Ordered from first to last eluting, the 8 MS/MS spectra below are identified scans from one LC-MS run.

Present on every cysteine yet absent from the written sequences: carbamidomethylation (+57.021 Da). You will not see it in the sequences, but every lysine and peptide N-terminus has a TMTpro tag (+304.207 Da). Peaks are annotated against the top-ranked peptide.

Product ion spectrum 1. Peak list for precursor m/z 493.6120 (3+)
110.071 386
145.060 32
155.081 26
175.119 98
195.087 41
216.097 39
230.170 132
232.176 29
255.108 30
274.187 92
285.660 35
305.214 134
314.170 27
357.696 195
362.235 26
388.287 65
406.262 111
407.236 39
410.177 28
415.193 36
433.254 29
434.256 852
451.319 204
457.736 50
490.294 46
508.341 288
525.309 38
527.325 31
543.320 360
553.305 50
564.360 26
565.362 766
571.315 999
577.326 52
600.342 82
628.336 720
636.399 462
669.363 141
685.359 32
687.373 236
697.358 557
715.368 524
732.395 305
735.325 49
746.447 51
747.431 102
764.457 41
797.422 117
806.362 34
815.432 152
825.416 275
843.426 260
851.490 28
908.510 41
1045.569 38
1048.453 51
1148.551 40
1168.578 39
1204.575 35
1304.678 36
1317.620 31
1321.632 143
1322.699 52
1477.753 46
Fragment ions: 451.319: y1 +K, 508.341: y2 +G, 565.362: y3 +G, 636.399: y4 +A, 764.457: y5 +Q, 851.490: y6 +S, 908.510: y7 +G, 1045.569: y8 +H, 434.256: b1 +E, 571.315: b2 +H, 628.336: b3 +G, 715.368: b4 +S, 843.426: b5 +Q, 457.736: b6++ +A, 747.431: y5-NH3, 553.305: b2-H2O, 697.358: b4-H2O, 825.416: b5-H2O, 406.262: a1, 543.320: a2, 600.342: a3, 687.373: a4, 815.432: a5, 145.060: int. GS, 195.087: int. HG, 216.097: int. SQ, 410.177: int. HGSQ, 110.071: Imm-H, 305.214: cleaved tag
Best match: EHGSQAGGK
ID confidence: confident

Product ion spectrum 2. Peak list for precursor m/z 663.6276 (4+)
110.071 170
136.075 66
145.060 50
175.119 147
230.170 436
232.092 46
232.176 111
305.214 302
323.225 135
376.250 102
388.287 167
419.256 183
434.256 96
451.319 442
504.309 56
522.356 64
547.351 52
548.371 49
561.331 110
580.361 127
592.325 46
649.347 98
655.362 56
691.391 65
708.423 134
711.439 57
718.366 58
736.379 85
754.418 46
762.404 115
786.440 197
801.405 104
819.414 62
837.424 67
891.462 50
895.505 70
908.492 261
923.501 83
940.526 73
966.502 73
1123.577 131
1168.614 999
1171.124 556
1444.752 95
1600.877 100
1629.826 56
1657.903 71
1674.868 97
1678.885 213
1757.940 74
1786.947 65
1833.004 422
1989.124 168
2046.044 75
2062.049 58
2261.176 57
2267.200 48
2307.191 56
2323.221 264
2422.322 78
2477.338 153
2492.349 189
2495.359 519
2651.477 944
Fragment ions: 451.319: y1 +K, 580.361: y2 +E, 708.423: y3 +Q, 966.502: y5 +EE, 691.391: b9+++, 2651.477: prec, 305.214: cleaved tag
Best match: KEEKEEEEQEK
ID confidence: probable

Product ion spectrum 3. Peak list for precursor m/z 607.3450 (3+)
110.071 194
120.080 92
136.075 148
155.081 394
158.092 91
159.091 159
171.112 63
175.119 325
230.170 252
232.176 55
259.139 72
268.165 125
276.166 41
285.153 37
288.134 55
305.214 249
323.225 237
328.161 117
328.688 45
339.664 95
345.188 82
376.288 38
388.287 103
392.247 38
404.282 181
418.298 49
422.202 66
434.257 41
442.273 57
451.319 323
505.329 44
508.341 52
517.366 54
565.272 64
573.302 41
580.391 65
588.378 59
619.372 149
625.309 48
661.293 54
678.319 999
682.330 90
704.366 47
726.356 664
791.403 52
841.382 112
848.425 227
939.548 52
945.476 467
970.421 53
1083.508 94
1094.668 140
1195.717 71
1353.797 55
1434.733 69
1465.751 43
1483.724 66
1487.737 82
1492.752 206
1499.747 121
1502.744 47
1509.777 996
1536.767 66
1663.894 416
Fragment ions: 175.119: y1 +R, 276.166: y2 +T, 625.309: y4 +WY, 726.356: y5 +T, 841.382: y6 +D, 970.421: y7 +E, 1083.508: y8 +L, 1094.668: b4, 1195.717: b5 +T, 158.092: y1-NH3, 259.139: y2-NH3, 422.202: y3-NH3, 136.075: Imm-Y, 159.091: Imm-W, 305.214: cleaved tag
Best match: KLEDTWYTR
ID confidence: confident

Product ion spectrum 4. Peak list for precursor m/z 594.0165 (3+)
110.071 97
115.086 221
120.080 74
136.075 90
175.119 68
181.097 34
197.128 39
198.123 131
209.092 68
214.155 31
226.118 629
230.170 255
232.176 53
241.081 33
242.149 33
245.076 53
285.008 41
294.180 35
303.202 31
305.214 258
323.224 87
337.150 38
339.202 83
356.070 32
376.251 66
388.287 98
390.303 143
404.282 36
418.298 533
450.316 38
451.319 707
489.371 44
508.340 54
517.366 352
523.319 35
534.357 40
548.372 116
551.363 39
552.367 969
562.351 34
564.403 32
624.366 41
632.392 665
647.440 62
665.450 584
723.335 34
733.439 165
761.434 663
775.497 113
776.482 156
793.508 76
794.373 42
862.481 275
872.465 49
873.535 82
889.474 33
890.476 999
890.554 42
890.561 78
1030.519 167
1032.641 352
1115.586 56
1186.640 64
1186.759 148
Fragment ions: 451.319: y1 +K, 552.367: y2 +T, 665.450: y3 +L, 793.508: y4 +Q, 890.561: y5 +P, 418.298: b1 +L, 517.366: b2 +V, 632.392: b3 +D, 761.434: b4 +E, 890.476: b5 +E, 1115.586: b7 +PQ, 534.357: y2-H2O, 647.440: y3-H2O, 775.497: y4-H2O, 776.482: y4-NH3, 873.535: y5-NH3, 872.465: b5-H2O, 390.303: a1, 489.371: a2, 733.439: a4, 862.481: a5, 198.123: int. PQ-CO, 214.155: int. QL-CO, 226.118: int. PQ, 242.149: int. QL, 245.076: int. DE, 339.202: int. PQL, 305.214: cleaved tag
Best match: LVDEEPQLTK
ID confidence: confident

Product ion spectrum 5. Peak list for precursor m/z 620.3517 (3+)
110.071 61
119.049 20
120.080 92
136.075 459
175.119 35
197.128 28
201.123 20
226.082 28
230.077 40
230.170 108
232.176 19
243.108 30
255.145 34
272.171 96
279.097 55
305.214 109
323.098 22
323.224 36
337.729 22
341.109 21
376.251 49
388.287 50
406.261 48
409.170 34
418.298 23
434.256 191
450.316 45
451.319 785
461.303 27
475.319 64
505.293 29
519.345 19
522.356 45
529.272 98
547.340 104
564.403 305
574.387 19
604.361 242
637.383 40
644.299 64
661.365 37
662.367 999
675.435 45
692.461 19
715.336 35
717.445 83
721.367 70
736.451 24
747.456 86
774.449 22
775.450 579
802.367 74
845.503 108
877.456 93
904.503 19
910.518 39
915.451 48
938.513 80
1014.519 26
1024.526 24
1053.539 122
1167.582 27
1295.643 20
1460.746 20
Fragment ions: 451.319: y1 +K, 564.403: y2 +I, 692.461: y3 +Q, 434.256: b1 +E, 547.340: b2 +L, 662.367: b3 +D, 775.450: b4 +L, 938.513: b5 +Y, 1053.539: b6 +D, 1167.582: b7 +N, 1295.643: b8 +Q, 675.435: y3-NH3, 904.503: y5-NH3, 406.261: a1, 519.345: a2, 747.456: a4, 910.518: a5, 230.077: int. DN, 243.108: int. NQ, 279.097: int. YD, 136.075: Imm-Y, 305.214: cleaved tag
Best match: ELDLYDNQIK
ID confidence: confident

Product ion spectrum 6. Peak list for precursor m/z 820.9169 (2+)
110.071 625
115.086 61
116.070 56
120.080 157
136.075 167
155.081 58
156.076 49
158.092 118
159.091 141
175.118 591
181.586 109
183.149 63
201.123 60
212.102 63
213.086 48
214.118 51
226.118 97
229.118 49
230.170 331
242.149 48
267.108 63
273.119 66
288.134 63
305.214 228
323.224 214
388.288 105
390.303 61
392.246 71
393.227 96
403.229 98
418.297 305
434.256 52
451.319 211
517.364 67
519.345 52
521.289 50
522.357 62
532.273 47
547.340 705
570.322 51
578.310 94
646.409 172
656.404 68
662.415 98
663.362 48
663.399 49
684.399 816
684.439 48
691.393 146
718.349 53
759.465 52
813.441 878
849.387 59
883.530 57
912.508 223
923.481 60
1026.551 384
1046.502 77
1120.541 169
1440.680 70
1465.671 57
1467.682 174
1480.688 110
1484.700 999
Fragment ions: 175.118: y1 +R, 403.229: y3 +LD, 532.273: y4 +E, 718.349: y5 +W, 1120.541: y9, 392.246: b1 +S, 521.289: b2 +E, 578.310: b3 +G, 691.393: b4 +L, 923.481: b6 +MT, 158.092: y1-NH3, 273.119: y2-NH3, 1046.502: y8-NH3, 663.399: a4, 159.091: Imm-W, 305.214: cleaved tag
Best match: SEGLMTWELDR
ID confidence: confident

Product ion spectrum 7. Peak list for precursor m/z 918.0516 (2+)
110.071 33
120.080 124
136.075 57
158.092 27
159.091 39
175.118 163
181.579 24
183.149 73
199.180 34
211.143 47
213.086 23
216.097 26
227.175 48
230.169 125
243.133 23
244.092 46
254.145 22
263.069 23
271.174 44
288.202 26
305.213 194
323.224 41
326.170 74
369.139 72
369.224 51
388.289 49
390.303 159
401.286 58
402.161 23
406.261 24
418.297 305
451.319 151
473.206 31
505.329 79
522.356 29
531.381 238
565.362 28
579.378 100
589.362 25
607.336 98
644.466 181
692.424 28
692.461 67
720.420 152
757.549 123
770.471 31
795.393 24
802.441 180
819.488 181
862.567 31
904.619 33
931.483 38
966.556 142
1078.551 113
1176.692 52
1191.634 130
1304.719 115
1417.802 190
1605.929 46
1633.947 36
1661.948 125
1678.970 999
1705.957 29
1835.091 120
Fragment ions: 175.118: y1 +R, 288.202: y2 +L, 401.286: y3 +I, 802.441: y7, 931.483: y8 +E, 1078.551: y9 +F, 1191.634: y10 +I, 1304.719: y11 +L, 1417.802: y12 +L, 418.297: b1 +I, 531.381: b2 +L, 644.466: b3 +L, 757.549: b4 +I, 904.619: b5 +F, 158.092: y1-NH3, 271.174: y2-NH3, 390.303: a1, 1835.091: prec, 402.161: int. EGTN, 120.080: Imm-F, 305.213: cleaved tag
Best match: ILLIFEGTNEILR
ID confidence: confident

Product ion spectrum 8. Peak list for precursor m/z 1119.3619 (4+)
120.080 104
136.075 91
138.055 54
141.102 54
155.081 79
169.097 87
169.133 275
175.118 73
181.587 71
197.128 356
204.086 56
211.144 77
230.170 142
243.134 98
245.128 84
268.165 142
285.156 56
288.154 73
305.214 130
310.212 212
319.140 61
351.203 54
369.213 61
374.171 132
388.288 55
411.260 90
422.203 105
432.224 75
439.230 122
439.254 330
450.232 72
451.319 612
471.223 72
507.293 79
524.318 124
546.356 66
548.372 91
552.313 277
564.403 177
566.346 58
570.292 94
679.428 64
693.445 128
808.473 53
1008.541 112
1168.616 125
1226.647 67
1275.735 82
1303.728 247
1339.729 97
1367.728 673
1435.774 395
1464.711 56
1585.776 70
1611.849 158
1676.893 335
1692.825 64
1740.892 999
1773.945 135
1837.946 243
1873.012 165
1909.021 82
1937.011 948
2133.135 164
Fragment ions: 451.319: y1 +K, 564.403: y2 +L, 693.445: y3 +E, 808.473: y4 +D, 1168.616: y7 +TVC, 1435.774: y10 +PAV, 1008.541: b6, 1367.728: b9 +M(+15.99)VL, 1611.849: b11 +PF, 1740.892: b12 +E, 1837.946: b13 +P, 1937.011: b14 +V, 2133.135: b16 +PV, 1873.012: y15-NH3, 1303.728: b9-CH4SO, 1676.893: b12-CH4SO, 1773.945: b13-CH4SO, 1339.729: a9, 1909.021: a14, 141.102: int. PA-CO, 155.081: int. PG, 169.097: int. PA, 169.133: int. PV-CO, 197.128: int. PV, 211.144: int. LP, 243.134: int. LE, 245.128: int. PF, 268.165: int. IPG, 285.156: int. IGN, 310.212: int. VLP, 369.213: int. PAVT, 374.171: int. PFE, 439.230: int. PGIGN, 439.254: int. PVLE, 471.223: int. PFEP, 552.313: int. PGIGNL, 570.292: int. PFEPV, 120.080: Imm-F, 305.214: cleaved tag
Best match: FGIRDDM(+15.99)VLPFEPVPVLEIPGIGNLPAVTVCDELK
ID confidence: probable

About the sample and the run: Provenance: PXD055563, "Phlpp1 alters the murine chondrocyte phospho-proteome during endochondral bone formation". The biological material was derived from Mus musculus. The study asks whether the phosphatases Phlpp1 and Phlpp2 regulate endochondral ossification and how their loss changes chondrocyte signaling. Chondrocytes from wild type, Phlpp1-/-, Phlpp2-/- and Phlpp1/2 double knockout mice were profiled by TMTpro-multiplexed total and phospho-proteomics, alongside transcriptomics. Recorded for this sample: material: chondrocytes; extract: total protein (unenriched); fraction: 10. Digestion of the proteins employed trypsin. Instrument = Orbitrap Fusion Lumos.